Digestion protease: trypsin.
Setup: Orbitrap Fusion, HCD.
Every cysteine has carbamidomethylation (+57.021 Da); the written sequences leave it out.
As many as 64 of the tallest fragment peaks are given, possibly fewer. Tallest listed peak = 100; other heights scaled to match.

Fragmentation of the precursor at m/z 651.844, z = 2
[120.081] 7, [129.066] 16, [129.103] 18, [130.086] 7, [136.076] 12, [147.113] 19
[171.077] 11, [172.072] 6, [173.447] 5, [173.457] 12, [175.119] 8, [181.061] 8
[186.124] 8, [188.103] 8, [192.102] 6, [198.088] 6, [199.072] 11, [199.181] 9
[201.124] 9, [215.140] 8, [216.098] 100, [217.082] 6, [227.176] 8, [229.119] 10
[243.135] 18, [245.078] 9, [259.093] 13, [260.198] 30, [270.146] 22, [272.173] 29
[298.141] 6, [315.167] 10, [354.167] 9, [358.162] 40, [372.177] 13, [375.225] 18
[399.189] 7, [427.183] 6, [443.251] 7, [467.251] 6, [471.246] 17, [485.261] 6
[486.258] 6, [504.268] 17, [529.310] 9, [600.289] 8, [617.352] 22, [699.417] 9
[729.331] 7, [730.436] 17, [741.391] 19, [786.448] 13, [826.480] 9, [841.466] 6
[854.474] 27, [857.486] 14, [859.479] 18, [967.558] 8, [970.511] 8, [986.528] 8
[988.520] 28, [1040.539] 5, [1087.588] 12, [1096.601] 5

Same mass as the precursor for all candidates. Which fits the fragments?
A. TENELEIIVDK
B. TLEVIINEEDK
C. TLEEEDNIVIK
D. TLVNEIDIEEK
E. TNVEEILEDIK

Answer: E
Count the b and y ions that match: 1 for A, 3 for B, 3 for C, 2 for D and 11 for E.

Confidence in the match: near certain
Peaks accounted for:
y1-H2O 129.103
y1-NH3 130.086
y1 147.113
a2 188.103
b2-H2O 198.088
b2-NH3 199.072
int(IL-CO) 199.181
int(VE-CO) 201.124
int(EI-CO) 215.140
b2 216.098
int(ED-CO) 217.082
int(IL) 227.176
int(VE) 229.119
int(EI) 243.135
int(ED) 245.078
int(EE) 259.093
y2 260.198
b3-NH3 298.141
b3 315.167
int(EEI-H2O) 354.167
int(VEE) 358.162
int(EEI) 372.177
y3 375.225
b4-NH3 427.183
int(VEEI) 471.246
int(EEIL) 485.261
y4-H2O 486.258
y4 504.268
y5 617.352
y6 730.436
y7-H2O 841.466
y7 859.479
y8-H2O 970.511
y8 988.520
y9 1087.588
Further peaks fit a co-eluting peptide: DADRIIGLLEASGIKEPR [z=3] - y1 175.119, y2 272.173, y4 529.310, y6 699.417, b7 741.391, y7 786.448, b8 854.474, y8 857.486, b9 967.558, y9 986.528, b10 1096.601